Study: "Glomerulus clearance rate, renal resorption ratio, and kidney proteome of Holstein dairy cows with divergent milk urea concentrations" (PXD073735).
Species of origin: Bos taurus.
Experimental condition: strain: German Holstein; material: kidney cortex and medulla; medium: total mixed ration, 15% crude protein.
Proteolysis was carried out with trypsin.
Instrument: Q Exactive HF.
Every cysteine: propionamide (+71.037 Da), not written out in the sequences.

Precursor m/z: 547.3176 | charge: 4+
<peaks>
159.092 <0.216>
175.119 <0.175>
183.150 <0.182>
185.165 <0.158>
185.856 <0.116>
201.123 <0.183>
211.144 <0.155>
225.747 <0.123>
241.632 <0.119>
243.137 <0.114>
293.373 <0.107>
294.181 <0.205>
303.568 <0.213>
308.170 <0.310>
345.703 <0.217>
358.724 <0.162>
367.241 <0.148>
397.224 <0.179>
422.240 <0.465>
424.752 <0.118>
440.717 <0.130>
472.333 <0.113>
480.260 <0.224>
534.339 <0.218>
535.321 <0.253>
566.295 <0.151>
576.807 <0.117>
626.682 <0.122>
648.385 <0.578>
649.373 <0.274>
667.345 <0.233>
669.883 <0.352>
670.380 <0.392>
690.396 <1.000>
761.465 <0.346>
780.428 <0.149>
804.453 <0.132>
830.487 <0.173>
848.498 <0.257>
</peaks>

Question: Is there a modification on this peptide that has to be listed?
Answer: No, none.

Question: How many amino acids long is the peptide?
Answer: The peptide has 19 residues.

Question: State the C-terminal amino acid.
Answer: K = lysine.

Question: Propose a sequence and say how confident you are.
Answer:
1) VAHILNLSPPLNLNPLWFK | confident, 99%

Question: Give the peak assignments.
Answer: {"294.181": "y2", "480.260": "y3", "690.396": "y5", "345.703": "y5^2+", "669.883": "y11^2+", "308.170": "b3", "534.339": "b5", "648.385": "b6", "761.465": "b7", "848.498": "b8", "424.752": "b8^2+", "830.487": "b8-H2O", "183.150": "internal PL-CO", "201.123": "internal LS", "211.144": "internal PL", "397.224": "internal PLW", "422.240": "internal PPLN", "535.321": "internal PPLNL", "159.092": "immonium W", "670.380": "y11^2+ isotope"}

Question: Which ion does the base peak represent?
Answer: m/z 690.396 = y5; the last 5 residues (PLWFK), charge 1+.

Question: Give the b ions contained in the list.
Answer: b3, b5, b6, b7 and b8.